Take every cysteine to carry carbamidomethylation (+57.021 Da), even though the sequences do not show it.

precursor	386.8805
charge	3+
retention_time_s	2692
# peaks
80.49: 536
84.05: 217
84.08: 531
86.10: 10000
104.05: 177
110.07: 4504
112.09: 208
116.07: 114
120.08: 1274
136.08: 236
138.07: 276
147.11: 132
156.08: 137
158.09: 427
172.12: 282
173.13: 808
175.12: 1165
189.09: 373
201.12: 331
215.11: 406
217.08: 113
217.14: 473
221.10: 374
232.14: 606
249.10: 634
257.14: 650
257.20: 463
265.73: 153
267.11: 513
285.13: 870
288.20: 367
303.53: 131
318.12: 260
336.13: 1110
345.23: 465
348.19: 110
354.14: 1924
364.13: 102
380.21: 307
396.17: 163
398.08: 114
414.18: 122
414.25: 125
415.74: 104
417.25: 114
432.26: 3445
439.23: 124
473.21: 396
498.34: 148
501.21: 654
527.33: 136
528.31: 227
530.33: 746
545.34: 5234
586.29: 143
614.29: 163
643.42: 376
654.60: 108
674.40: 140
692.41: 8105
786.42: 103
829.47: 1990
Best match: LSEHFLSLGR
Estimated confidence: near certain
Modified residues: none; Monoisotopic mass: 1157.6193 Da; Mass error: +0.3 ppm; Intensity explained: 87%; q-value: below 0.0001
Ions assigned: 175.12 is y1, 232.14 is y2, 345.23 is y3, 432.26 is y4, 545.34 is y5, 692.41 is y6, 829.47 is y7, 201.12 is b2, 614.29 is b5, 158.09 is y1-NH3, 215.11 is y2-NH3, 414.25 is y4-H2O, 527.33 is y5-H2O, 528.31 is y5-NH3, 674.40 is y6-H2O, 173.13 is a2, 586.29 is a5, 189.09 is int SE-CO, 217.08 is int SE, 249.10 is int EH-H2O, 257.14 is int HF-CO, 267.11 is int EH, 285.13 is int HF, 336.13 is int SEH-H2O, 348.19 is int FLS, 354.14 is int SEH, 396.17 is int EHF-H2O, 414.18 is int EHF, 501.21 is int SEHF, 84.05 is E-H2O immonium, 86.10 is L/I immonium, 110.07 is H immonium, 112.09 is R-NH3 immonium, 120.08 is F immonium

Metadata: Organism(s): Schistosoma mansoni. Conditions of this sample: material: esophageal fragment; time: adult, 45 days after mouse infection. Proteins were subjected to digestion with trypsin.